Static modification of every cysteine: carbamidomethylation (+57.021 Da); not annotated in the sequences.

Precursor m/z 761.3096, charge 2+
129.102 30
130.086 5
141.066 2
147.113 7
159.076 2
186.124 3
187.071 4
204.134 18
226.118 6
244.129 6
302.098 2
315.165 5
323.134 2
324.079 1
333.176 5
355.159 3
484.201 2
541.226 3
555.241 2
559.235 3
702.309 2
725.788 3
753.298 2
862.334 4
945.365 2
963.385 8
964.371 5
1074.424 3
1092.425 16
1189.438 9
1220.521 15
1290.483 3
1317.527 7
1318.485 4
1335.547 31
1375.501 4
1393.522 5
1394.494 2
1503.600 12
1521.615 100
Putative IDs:
1) ADDKETCFAEEGK with a sodium ion in place of a proton (+21.982 Da) (unlocalised) 90%
Protein match: Albumin (ALB, P02768); Taxon: Homo sapiens; Neutral mass: 1520.605 Da
Matched peaks: y1-H2O = 129.102 | y1-NH3 = 130.086 | y1 = 147.113 | a2 = 159.076 | y2-H2O = 186.124 | b2 = 187.071 | y2 = 204.134 | internal DK = 244.129 | b3 = 302.098 | y3-H2O = 315.165 | y3 = 333.176 | y4 = 484.201 | b5-H2O = 541.226 | y5 = 555.241 | b5 = 559.235 | y6 = 702.309 | y12++ = 725.788 | y7 = 862.334 | y8-H2O = 945.365 | y8 = 963.385 | y9-H2O = 1074.424 | y9 = 1092.425 | b10 = 1189.438 | y10 = 1220.521 | a11 = 1290.483 | y11-H2O = 1317.527 | b11 = 1318.485 | y11 = 1335.547 | b12 = 1375.501 | p = 1521.615

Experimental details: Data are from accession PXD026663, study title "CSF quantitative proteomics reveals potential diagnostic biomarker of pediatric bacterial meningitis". Sampled organism(s): Homo sapiens. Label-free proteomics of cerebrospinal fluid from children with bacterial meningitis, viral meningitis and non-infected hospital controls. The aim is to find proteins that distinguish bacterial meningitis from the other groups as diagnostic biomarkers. Recorded for this sample: material: cerebrospinal fluid. The digestion used trypsin. The spectra were recorded on Q Exactive. Processing: isotope clusters collapsed and converted to charge 1; other peaks left as measured.